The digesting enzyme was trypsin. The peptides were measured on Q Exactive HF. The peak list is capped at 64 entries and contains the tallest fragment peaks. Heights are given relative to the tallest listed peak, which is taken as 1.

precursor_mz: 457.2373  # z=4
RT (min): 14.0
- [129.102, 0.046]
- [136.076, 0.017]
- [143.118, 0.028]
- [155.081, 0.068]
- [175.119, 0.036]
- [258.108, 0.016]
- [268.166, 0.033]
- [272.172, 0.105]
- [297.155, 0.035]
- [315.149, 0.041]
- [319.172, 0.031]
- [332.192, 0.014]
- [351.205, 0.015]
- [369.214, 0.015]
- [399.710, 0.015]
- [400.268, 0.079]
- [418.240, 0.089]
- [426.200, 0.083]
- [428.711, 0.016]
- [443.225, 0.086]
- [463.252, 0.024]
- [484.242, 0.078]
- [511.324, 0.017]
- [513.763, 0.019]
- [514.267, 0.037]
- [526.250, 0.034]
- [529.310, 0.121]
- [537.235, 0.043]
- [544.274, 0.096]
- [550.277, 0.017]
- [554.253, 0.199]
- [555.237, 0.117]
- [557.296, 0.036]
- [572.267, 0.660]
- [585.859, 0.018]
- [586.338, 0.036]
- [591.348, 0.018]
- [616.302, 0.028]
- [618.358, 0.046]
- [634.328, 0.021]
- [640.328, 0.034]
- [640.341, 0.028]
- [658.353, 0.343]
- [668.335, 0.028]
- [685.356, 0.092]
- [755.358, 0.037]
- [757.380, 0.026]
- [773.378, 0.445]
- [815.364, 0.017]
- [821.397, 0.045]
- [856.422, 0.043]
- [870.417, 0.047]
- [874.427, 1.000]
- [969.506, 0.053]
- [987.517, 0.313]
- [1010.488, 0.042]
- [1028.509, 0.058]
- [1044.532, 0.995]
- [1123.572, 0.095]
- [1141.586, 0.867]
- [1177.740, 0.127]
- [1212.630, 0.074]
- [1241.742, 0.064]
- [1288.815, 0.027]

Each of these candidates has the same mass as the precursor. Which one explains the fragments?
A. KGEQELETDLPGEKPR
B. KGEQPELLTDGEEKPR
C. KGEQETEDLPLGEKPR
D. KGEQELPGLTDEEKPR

Which one? D, KGEQELPGLTDEEKPR.

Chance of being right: 0.99
Peak assignments:
| m/z | ion |
|---|---|
| 155.081 | internal PG |
| 175.119 | y1 |
| 258.108 | internal EQ |
| 268.166 | internal LPG |
| 272.172 | y2 |
| 297.155 | b3-H2O |
| 369.214 | internal PGLT |
| 400.268 | y3 |
| 426.200 | b4-NH3 |
| 428.711 | y7-H2O^2+ |
| 443.225 | b4 |
| 484.242 | internal EEKP |
| 513.763 | y9-H2O^2+ |
| 529.310 | y4 |
| 544.274 | a5 |
| 554.253 | b5-H2O |
| 555.237 | b5-NH3 |
| 572.267 | b5 |
| 640.341 | y5-H2O |
| 658.353 | y5 |
| 685.356 | b6 |
| 773.378 | y6 |
| 856.422 | y7-H2O |
| 874.427 | y7 |
| 969.506 | y8-H2O |
| 987.517 | y8 |
| 1044.532 | y9 |
| 1123.572 | y10-H2O |
| 1141.586 | y10 |